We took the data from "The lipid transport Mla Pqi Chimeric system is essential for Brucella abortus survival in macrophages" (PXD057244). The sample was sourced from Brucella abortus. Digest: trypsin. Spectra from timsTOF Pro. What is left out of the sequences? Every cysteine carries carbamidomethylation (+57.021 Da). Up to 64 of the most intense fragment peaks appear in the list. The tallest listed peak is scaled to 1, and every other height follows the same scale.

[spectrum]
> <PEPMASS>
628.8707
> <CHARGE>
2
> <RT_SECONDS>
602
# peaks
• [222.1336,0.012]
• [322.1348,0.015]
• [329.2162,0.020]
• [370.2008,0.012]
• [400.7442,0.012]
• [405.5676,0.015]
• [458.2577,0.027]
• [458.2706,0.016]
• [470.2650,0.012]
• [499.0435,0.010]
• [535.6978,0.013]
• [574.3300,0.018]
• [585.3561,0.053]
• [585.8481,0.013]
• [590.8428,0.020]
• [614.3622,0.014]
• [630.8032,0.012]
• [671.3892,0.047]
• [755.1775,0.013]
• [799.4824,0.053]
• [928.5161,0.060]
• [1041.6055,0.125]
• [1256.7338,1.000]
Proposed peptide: SKIEKPQAVTR
Probability: 0.99
Modified residues: none | Formula: C54H97N17O17 | Calculated monoisotopic mass: 1255.7248 Da | Intensity explained: 88% | Organism: Brucella abortus | Observed mass: 1255.727 Da | Termini: one end was not made by the enzyme | Order not shown by the fragments: Q7-R11
Peaks accounted for: y5 at 574.3300, y6 at 671.3892, y7 at 799.4824, y8 at 928.5161, y9 at 1041.6055, y10++ at 585.3561, b3 at 329.2162, b4 at 458.2577, p at 1256.7338